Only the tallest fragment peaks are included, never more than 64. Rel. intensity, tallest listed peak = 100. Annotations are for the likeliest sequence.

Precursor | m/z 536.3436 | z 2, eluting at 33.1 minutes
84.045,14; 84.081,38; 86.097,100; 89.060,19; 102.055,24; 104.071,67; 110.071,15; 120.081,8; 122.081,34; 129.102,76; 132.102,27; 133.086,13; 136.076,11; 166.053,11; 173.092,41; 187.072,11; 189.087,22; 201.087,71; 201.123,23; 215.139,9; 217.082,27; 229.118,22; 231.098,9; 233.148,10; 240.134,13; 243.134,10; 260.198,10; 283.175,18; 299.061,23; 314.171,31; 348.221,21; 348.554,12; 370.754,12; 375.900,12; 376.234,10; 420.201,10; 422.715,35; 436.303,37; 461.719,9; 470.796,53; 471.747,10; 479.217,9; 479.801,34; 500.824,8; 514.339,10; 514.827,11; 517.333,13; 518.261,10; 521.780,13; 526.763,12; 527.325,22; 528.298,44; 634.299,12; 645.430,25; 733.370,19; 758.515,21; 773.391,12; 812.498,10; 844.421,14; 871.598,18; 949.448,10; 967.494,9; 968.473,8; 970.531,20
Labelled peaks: 84.045 E-H2O immonium, 84.081 K-NH3 immonium, 86.097 L/I immonium, 102.055 E immonium, 132.102 y1, 173.092 a2, 201.087 b2, 260.198 y2, 314.171 b3, 370.754 y6-H2O++, 436.303 y7++, 470.796 b8++, 500.824 y8++, 514.339 internal-KKEK, 517.333 y4, 645.430 y5, 758.515 y6, 871.598 y7
Proposed peptide: AELLKKEKI
Confidence: 0.99
Elemental formula: C49H90N12O14
Theoretical neutral mass: 1070.6699 Da
Precursor mass error: +2.5 ppm
Matched intensity: 40%
Backbone bonds with an ion: 7 of 8
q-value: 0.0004
Organism: Homo sapiens
Precursor neutral mass: 1070.673 Da
Order not fixed by the main ion series: K6-E7

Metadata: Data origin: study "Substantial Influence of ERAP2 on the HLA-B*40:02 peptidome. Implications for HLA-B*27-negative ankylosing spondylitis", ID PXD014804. Sample: Homo sapiens. Conditions of this sample: strain: HMy2.C1R transfected with HLA-B*40:02; material: B lymphoblastoid cells; extract: HLA class I-bound peptides (W6/32 immunoaffinity, acid elution). The samples were not digested with a protease. Mass spectrometer: Q Exactive. Fragmentation method: HCD.